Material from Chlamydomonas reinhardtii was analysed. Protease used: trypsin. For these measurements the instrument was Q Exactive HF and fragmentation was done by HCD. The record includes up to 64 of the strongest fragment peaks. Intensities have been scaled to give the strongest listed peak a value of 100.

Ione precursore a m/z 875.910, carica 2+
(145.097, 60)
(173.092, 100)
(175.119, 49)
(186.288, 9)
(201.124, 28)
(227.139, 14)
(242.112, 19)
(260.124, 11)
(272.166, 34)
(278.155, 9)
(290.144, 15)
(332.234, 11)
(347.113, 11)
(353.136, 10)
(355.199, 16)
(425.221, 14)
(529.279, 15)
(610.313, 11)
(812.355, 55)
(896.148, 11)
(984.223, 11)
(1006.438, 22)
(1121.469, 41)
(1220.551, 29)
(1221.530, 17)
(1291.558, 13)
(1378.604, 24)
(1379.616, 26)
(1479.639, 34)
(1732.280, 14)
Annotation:
175.119 y1 +R
290.144 y2 +D
1006.438 y8
1121.469 y9 +D
1220.551 y10 +V
1291.558 y11 +A
1378.604 y12 +S
1479.639 y13 +T
173.092 b2 +TA
272.166 b3 +V
529.279 y4-H2O
355.199 b4-H2O
145.097 a2
201.124 int. VT
242.112 int. TSA-H2O
260.124 int. TSA
1379.616 y12 isotope
Peptide: TAVTSAVDSEENKEDR
Assignment confidence: very strong
Could also be: none
Chemical formula: C69H115N21O32; Calculated mass: 1749.8017 Da; Share of listed intensity explained: 73%; Bond coverage: 9 of 15; Precursor neutral mass: 1749.805 Da; Order not fixed by the main ion series: T1-A2, S9-E14